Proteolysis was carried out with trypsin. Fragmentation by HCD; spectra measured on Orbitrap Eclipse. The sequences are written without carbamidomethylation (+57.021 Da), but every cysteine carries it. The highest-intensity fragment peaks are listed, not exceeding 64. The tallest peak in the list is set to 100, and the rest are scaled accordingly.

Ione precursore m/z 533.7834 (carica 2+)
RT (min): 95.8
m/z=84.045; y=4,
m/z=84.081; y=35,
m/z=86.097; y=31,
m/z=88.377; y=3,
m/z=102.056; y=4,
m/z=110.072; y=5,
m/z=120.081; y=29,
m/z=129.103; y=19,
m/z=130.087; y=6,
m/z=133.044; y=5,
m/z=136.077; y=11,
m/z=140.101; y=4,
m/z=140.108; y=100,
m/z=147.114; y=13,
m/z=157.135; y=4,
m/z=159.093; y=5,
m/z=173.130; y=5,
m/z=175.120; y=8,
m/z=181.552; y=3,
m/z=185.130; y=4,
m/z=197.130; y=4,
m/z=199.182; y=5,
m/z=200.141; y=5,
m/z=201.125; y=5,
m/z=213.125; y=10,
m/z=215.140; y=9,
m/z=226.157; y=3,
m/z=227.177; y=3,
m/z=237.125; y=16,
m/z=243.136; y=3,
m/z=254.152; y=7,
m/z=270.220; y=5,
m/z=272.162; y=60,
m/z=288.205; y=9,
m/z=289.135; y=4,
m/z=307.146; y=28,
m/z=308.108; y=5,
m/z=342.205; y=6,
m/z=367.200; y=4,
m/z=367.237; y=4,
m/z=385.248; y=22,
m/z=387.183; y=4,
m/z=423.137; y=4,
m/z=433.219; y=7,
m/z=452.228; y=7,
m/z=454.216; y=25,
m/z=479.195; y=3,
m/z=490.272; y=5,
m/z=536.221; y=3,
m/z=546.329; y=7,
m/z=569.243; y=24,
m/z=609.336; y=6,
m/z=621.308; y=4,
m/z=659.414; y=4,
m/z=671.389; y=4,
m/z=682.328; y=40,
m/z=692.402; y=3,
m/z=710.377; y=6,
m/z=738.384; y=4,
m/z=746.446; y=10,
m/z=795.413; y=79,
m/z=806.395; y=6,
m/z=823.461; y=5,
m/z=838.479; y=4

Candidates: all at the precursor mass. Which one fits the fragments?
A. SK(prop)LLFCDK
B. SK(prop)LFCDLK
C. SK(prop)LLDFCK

The answer is SK(prop)LLDFCK, option C. Matched b and y ions stand at 7 for A, 6 for B and 9 for C.

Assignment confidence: highly likely, 90%
Assignments: imm K-NH3 at 84.08 | imm L/I at 86.10 | imm F at 120.08 | y_1-H2O at 129.10 | y_1-NH3 at 130.09 | imm C(cam) at 133.04 | y_1 at 147.11 | internal LL-CO at 199.18 | internal LL at 227.18 | b_2-H2O at 254.15 | b_2 at 272.16 | y_2-H2O at 289.14 | y_2 at 307.15 | internal FC at 308.11 | internal LLD at 342.21 | b_3-H2O at 367.24 | b_3 at 385.25 | internal DFC at 423.14 | y_3 at 454.22 | y_7++ at 490.27 | internal LDFC at 536.22 | y_4 at 569.24 | y_5 at 682.33 | y_6 at 795.41